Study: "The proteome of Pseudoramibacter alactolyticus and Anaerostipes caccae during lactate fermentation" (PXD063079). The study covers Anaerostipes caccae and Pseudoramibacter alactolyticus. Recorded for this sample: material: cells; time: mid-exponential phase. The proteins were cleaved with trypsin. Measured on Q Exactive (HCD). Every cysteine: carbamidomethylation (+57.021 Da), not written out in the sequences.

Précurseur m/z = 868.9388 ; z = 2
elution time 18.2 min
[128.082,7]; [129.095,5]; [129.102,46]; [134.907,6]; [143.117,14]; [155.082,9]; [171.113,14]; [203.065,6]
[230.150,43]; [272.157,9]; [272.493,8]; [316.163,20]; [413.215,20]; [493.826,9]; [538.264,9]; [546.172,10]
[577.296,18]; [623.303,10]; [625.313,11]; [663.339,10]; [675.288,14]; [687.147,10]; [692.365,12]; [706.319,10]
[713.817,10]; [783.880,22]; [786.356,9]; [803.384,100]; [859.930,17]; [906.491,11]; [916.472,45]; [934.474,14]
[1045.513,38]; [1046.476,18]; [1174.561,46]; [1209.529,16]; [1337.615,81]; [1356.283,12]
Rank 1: GITKYEELPENCRK, probability 0.99
Modified residues: only the fixed ones
Molecular formula: C74H121N21O25S
Error: +3.9 ppm
Share of listed intensity explained: 71%
Cleavages seen: 9 of 13
Protein match: Adenylosuccinate synthetase (purA, B0MBL3)
Species: Anaerostipes caccae
Precursor neutral mass: 1735.863 Da
Peaks accounted for:
[128.082,7] ?; [129.095,5] ?; [129.102,46] y1-18; [134.907,6] ?; [143.117,14] a2; [155.082,9] ?; [171.113,14] b2; [203.065,6] ?
[230.150,43] internal-TK; [272.157,9] b3; [272.493,8] ?; [316.163,20] ?; [413.215,20] ?; [493.826,9] ?; [538.264,9] ?; [546.172,10] ?
[577.296,18] y4; [623.303,10] ?; [625.313,11] ?; [663.339,10] ?; [675.288,14] ?; [687.147,10] ?; [692.365,12] b6; [706.319,10] y5
[713.817,10] ?; [783.880,22] y12^2; [786.356,9] y6-17; [803.384,100] y6; [859.930,17] precursor-18^2; [906.491,11] a8; [916.472,45] y7; [934.474,14] b8
[1045.513,38] y8; [1046.476,18] ?; [1174.561,46] y9; [1209.529,16] ?; [1337.615,81] y10; [1356.283,12] ?